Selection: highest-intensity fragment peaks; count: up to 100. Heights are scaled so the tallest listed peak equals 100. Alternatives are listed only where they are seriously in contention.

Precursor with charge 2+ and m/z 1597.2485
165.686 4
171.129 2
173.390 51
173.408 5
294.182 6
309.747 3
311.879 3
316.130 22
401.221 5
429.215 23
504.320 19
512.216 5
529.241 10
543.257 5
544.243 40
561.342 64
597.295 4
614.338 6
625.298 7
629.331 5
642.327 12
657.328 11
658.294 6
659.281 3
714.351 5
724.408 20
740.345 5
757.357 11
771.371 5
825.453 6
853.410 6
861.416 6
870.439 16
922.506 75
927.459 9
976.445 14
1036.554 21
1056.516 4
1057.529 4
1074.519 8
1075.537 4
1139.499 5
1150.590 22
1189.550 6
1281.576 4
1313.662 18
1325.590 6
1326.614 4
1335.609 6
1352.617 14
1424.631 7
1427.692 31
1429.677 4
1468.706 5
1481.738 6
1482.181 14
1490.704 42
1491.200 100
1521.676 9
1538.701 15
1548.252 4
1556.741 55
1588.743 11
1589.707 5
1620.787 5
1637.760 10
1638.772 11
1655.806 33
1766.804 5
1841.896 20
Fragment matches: y2 at 294.18, y4 at 504.32, y5 at 561.34, y6 at 724.41, y7 at 825.45, y8 at 922.51, y9 at 1036.55, y10 at 1150.59, y11 at 1313.66, y12 at 1427.69, y13 at 1556.74, y14 at 1655.81, y15 at 1841.90, y24 2+ at 1490.70, b4 at 529.24, b5 at 642.33, b6 at 757.36, b7 at 870.44, b8 at 927.46, b9 at 1074.52, b10 at 1189.55, b11 at 1352.62, b12 at 1538.70, b13 at 1637.76, b14 at 1766.80, y14-NH3 at 1638.77, y24-NH3 2+ at 1482.18, b4-NH3 at 512.22, b5-NH3 at 625.30, b7-NH3 at 853.41, b9-H2O at 1056.52, b11-NH3 at 1335.61, b12-NH3 at 1521.68, parent-NH3 2+ at 1588.74, internal PW[Dioxidation] at 316.13, internal PW[Dioxidation]I at 429.22, internal NPW[Dioxidation]I at 543.26, internal PW[Dioxidation]ID at 544.24, internal PTYGPL at 629.33, internal PW[Dioxidation]IDL at 657.33, internal PW[Dioxidation]IDLG at 714.35, b9-H2O isotope at 1057.53, y24 2+ isotope at 1491.20
Best hit: VNPW[Dioxidation]IDLGFDYWVENYNNPTYGPLFK
Estimated confidence: good, 85%
Lower-ranked matches: anything else, speculative, 15%
Modifications: dioxidation on W4 | Precursor mass error: -1.4 ppm | Matched intensity: 82% | Backbone bonds with an ion: 21 of 25 | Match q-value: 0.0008 | Protein match: Periplasmic oligopeptide-binding protein (oppA, A0A0D8FXN5) | Location: 342-367 | Measured neutral mass: 3192.482 Da

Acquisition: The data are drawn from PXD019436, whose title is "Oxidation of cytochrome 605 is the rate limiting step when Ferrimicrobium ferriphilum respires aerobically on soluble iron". The sample comes from Ferrimicrobium acidiphilum DSM 19497. Digestion of the proteins employed trypsin. Instrument: Orbitrap Fusion (fragmentation by HCD).